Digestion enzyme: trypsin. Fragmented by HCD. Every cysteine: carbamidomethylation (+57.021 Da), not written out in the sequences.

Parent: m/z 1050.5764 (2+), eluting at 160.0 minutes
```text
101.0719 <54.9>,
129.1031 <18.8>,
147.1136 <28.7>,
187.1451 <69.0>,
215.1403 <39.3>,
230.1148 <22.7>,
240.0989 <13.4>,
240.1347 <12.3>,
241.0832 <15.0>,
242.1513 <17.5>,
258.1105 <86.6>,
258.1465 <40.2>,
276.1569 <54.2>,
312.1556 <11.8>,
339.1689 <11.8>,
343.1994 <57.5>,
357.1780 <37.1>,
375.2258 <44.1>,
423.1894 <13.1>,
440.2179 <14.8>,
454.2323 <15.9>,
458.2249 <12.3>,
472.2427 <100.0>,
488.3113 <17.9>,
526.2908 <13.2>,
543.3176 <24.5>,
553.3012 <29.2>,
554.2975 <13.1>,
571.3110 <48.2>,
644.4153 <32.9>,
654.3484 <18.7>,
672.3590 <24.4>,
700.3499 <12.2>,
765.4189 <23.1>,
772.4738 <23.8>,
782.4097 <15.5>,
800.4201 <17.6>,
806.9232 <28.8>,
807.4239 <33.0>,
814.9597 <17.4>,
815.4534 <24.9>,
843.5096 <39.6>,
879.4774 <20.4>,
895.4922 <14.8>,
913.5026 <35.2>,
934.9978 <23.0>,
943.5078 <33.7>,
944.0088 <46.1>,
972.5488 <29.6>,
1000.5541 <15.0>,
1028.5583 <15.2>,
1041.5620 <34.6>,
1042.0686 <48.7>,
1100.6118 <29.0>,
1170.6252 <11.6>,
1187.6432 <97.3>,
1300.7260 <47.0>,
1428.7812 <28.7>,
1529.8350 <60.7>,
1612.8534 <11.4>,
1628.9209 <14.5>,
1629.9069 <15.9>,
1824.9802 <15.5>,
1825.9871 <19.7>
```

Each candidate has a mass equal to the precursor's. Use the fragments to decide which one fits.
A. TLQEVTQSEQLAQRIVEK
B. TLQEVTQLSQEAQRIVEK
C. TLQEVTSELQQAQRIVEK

B, i.e. TLQEVTQLSQEAQRIVEK.

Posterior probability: 0.99
Fragment matches:
101.0719 → imm. Q
129.1031 → y1-H2O
147.1136 → y1
187.1451 → a2
215.1403 → b2
230.1148 → internal TQ
240.0989 → internal QE-H2O
242.1513 → internal LQ
258.1105 → internal QE
258.1465 → y2-H2O
276.1569 → y2
339.1689 → internal QEV-H2O
343.1994 → b3
357.1780 → internal QEV
375.2258 → y3
454.2323 → b4-H2O
458.2249 → internal QEVT
472.2427 → b4
488.3113 → y4
543.3176 → a5
553.3012 → b5-H2O
571.3110 → b5
644.4153 → y5
654.3484 → b6-H2O
672.3590 → b6
765.4189 → y13++
772.4738 → y6
782.4097 → b7-H2O
800.4201 → b7
806.9232 → b14++
807.4239 → b14++ isotope
814.9597 → y14++
843.5096 → y7
879.4774 → y15++
895.4922 → b8-H2O
913.5026 → b8
934.9978 → y16-NH3++
943.5078 → y16++
944.0088 → y16++ isotope
972.5488 → y8
1041.5620 → precursor-H2O++
1042.0686 → precursor-NH3++
1100.6118 → y9
1170.6252 → y10-NH3
1187.6432 → y10
1300.7260 → y11
1428.7812 → y12
1529.8350 → y13
1824.9802 → b16
1825.9871 → b16 isotope